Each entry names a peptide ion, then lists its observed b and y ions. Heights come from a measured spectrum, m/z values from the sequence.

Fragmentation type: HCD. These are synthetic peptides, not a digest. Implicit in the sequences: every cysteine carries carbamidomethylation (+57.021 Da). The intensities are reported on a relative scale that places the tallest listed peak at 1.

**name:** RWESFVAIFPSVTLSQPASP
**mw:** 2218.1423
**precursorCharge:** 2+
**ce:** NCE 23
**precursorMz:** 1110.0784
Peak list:
1848.96:0.53 (b16)
1633.87:0.09 (b14)
1419.74:0.14 (b12)
1230.64:0.34 (y12)
1136.59:0.77 (b9)
1083.57:0.30 (y11)
1052.55:0.14 (b19 2+)
1009.03:0.10 (b18 2+)
989.52:1.00 (b8)
876.44:0.14 (b7)
860.96:0.08 (b15 2+)
805.40:0.13 (b6)
800.41:0.07 (y8)
760.90:0.08 (b13 2+)
499.25:0.08 (y5)
371.19:0.73 (y4)
203.10:0.15 (y2)

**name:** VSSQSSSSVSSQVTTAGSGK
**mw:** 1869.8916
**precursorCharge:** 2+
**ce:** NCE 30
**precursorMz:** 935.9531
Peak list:
1684.80:0.04 (y18)
1469.71:0.42 (y16)
1382.68:0.38 (y15)
1295.64:0.39 (y14)
1208.61:0.40 (y13)
1121.58:0.33 (y12)
1022.51:1.00 (y11)
936.43:0.87 (b10)
849.39:0.07 (b9)
848.45:0.11 (y9)
842.90:0.04 (y18 2+)
750.33:0.05 (b8)
720.39:0.24 (y8)
663.29:0.05 (b7)
621.32:0.50 (y7)
576.26:0.03 (b6)
520.27:0.29 (y6)
489.23:0.15 (b5)
419.22:0.26 (y5)
402.20:0.08 (b4)
348.19:0.33 (y4)
291.17:0.13 (y3)
274.14:0.09 (b3)
204.13:0.10 (y2)
187.11:0.26 (b2)
147.11:0.03 (y1)

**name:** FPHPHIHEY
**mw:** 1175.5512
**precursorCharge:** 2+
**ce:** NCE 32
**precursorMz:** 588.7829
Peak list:
1029.49:0.03 (y8)
932.44:0.09 (y7)
866.44:0.11 (b7)
795.38:1.00 (y6)
729.38:0.19 (b6)
698.33:0.31 (y5)
616.30:0.07 (b5)
561.27:0.18 (y4)
515.25:0.16 (y8 2+)
498.25:0.12 (b8 2+)
466.72:0.51 (y7 2+)
448.18:0.71 (y3)
433.72:0.14 (b7 2+)
398.19:0.19 (y6 2+)
382.19:0.51 (b3)
349.67:0.02 (y5 2+)
311.12:0.06 (y2)
245.13:0.17 (b2)
182.08:0.20 (y1)

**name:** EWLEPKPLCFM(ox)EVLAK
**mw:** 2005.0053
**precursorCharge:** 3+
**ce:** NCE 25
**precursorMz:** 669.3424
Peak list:
1223.62:0.13 (y10)
1013.48:0.02 (y8)
853.45:0.02 (y7)
845.95:0.43 (y14 2+)
789.41:0.22 (y13 2+)
724.89:1.00 (y12 2+)
706.38:0.02 (y6)
676.36:0.07 (y11 2+)
612.31:0.11 (y10 2+)
507.24:0.01 (y8 2+)
429.21:0.01 (b3)
316.13:0.10 (b2)
218.15:0.01 (y2)
147.11:0.01 (y1)

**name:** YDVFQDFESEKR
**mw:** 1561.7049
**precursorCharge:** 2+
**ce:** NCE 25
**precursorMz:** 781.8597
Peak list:
1399.65:0.02 (y11)
1388.60:0.01 (b11)
1284.62:0.07 (y10)
1260.51:0.02 (b10)
1185.55:0.46 (y9)
1131.46:0.01 (b9)
1044.43:0.02 (b8)
1038.49:0.56 (y8)
915.39:0.02 (b7)
910.43:0.63 (y7)
795.40:0.46 (y6)
768.32:0.15 (b6)
700.33:0.22 (y11 2+)
653.29:0.09 (b5)
648.33:0.20 (y5)
642.81:1.00 (y10 2+)
593.28:0.74 (y9 2+)
525.23:0.14 (b4)
519.75:0.11 (y8 2+)
519.29:0.25 (y4)
455.72:0.01 (y7 2+)
432.26:0.05 (y3)
398.20:0.01 (y6 2+)
378.17:0.81 (b3)
303.21:0.34 (y2)
279.10:0.78 (b2)
175.12:0.21 (y1)

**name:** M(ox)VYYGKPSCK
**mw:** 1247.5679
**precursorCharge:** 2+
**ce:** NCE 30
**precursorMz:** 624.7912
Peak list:
1101.54:0.08 (y9)
1002.47:1.00 (y8)
839.41:0.64 (y7)
758.35:0.02 (b6)
676.34:0.46 (y6)
630.26:0.02 (b5)
619.32:0.07 (y5)
573.24:0.04 (b4)
551.27:0.04 (y9 2+)
501.74:0.27 (y8 2+)
491.23:0.63 (y4)
420.21:0.04 (y7 2+)
410.17:0.47 (b3)
394.18:0.04 (y3)
307.14:0.06 (y2)
247.11:0.49 (b2)
147.11:0.05 (y1)

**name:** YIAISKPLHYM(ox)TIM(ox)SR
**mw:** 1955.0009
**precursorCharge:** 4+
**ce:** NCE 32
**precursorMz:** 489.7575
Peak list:
1280.61:0.07 (y10)
1070.48:0.07 (y8)
933.42:0.14 (y7)
804.92:0.14 (y13 2+)
770.35:0.14 (y6)
748.37:0.66 (y12 2+)
704.86:0.12 (y11 2+)
640.81:1.00 (y10 2+)
623.32:0.11 (y5)
560.63:0.42 (y14 3+)
536.95:0.07 (y13 3+)
535.74:0.25 (y8 2+)
409.19:0.23 (y3)
348.19:0.18 (b3)
277.15:0.23 (b2)
262.15:0.06 (y2)
175.12:0.08 (y1)

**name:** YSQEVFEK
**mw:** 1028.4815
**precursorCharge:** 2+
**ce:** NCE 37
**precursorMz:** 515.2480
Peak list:
866.43:0.52 (y7)
779.39:0.18 (y6)
651.33:0.32 (y5)
522.29:0.44 (y4)
508.20:0.04 (b4)
423.22:1.00 (y3)
379.16:0.02 (b3)
276.16:0.39 (y2)
251.10:0.19 (b2)
147.11:0.45 (y1)

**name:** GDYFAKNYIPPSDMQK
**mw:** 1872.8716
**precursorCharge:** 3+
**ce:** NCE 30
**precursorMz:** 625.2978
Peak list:
1072.51:0.07 (b9)
959.43:0.31 (b8)
802.38:1.00 (y7)
796.36:0.11 (b7)
705.32:0.22 (y6)
682.32:0.04 (b6)
608.27:0.03 (y5)
554.22:0.04 (b5)
483.19:0.01 (b4)
480.22:0.02 (b8 2+)
406.21:0.04 (y3)
401.69:0.50 (y7 2+)
353.17:0.03 (y6 2+)
336.12:0.03 (b3)
275.17:0.01 (y2)
147.11:0.07 (y1)
136.08:0.23 (immonium Y)

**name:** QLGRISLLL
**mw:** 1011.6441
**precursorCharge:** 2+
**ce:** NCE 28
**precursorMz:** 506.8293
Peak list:
884.59:0.09 (y8)
881.56:0.42 (b8)
771.51:0.55 (y7)
768.47:1.00 (b7)
714.49:0.01 (y6)
655.39:0.15 (b6)
568.36:0.04 (b5)
558.39:0.01 (y5)
455.27:0.03 (b4)
445.30:0.01 (y4)
441.28:0.18 (b8 2+)
384.74:0.27 (b7 2+)
358.27:0.01 (y3)
328.20:0.08 (b6 2+)
284.68:0.01 (b5 2+)
245.19:0.56 (y2)
242.15:0.09 (b2)
132.10:0.61 (y1)

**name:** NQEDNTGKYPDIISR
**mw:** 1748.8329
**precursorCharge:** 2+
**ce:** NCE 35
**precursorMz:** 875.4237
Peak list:
1507.74:0.12 (y13)
1378.70:0.16 (y12)
1263.67:0.19 (y11)
1262.53:0.01 (b11)
1149.63:0.20 (y10)
1050.45:0.05 (b9)
1048.58:0.48 (y9)
991.56:0.14 (y8)
887.39:0.01 (b8)
863.46:0.66 (y7)
818.40:0.01 (y14 2+)
754.37:0.05 (y13 2+)
702.27:0.03 (b6)
700.40:1.00 (y6)
689.85:0.04 (y12 2+)
632.34:0.05 (y11 2+)
603.35:0.07 (y5)
601.22:0.01 (b5)
575.32:0.01 (y10 2+)
524.79:0.01 (y9 2+)
488.32:0.70 (y4)
487.18:0.06 (b4)
375.24:0.17 (y3)
372.15:0.10 (b3)
262.15:0.15 (y2)
243.11:0.33 (b2)
175.12:0.21 (y1)

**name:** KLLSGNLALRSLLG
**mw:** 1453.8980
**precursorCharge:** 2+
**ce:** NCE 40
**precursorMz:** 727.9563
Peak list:
1326.81:0.28 (y13)
1213.73:0.80 (y12)
1100.64:1.00 (y11)
1013.61:0.37 (y10)
956.59:0.12 (y9)
910.57:0.03 (b9)
842.55:0.16 (y8)
797.49:0.06 (b8)
729.46:0.27 (y7)
726.45:0.02 (b7)
658.42:0.14 (y6)
613.37:0.02 (b6)
577.36:0.02 (b11 2+)
545.34:0.11 (y5)
499.32:0.04 (b5)
442.30:0.04 (b4)
355.27:0.13 (b3)
242.19:0.16 (b2)
189.12:0.08 (y2)